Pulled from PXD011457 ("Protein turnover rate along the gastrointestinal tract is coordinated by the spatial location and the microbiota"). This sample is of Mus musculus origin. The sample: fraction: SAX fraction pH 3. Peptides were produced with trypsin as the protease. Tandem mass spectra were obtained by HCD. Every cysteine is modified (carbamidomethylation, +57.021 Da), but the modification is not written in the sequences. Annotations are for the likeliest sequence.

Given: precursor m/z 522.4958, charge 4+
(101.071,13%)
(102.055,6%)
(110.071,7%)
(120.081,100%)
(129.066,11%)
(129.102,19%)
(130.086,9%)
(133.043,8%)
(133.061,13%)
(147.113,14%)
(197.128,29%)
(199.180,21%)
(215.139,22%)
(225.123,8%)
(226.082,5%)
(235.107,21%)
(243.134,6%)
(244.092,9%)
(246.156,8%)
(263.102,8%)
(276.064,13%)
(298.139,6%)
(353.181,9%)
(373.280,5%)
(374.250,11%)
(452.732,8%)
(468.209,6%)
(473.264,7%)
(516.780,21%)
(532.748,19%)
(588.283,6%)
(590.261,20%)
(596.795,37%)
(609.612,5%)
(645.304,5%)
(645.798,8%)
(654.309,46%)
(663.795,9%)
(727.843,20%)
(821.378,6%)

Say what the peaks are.
147.113 -> y1, 374.250 -> y3, 473.264 -> y8++, 516.780 -> y9++, 596.795 -> y10++, 654.309 -> y11++, 727.843 -> y12++, 243.134 -> b2, 129.102 -> y1-H2O, 130.086 -> y1-NH3, 588.283 -> y10-NH3++, 645.304 -> y11-H2O++, 645.798 -> y11-NH3++, 225.123 -> b2-H2O, 353.181 -> b3-H2O, 468.209 -> b4-H2O, 102.055 -> a1, 215.139 -> a2, 235.107 -> int(DF-CO), 244.092 -> int(QD), 263.102 -> int(DF), 276.064 -> int(DC), 101.071 -> Q immonium, 120.081 -> F immonium, 133.043 -> C(cam) immonium

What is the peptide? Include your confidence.
1. EIQDFFDCSSRAQEARK	high

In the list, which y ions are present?
y1, y3, y8, y9, y10, y11 and y12.

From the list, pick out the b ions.
b2.

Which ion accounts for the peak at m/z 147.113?
You are looking at y1 at m/z 147.113, which corresponds to the last residue (K), charge 1+.

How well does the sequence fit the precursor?
The error is +0.1 ppm, given a calculated m/z of 522.4957.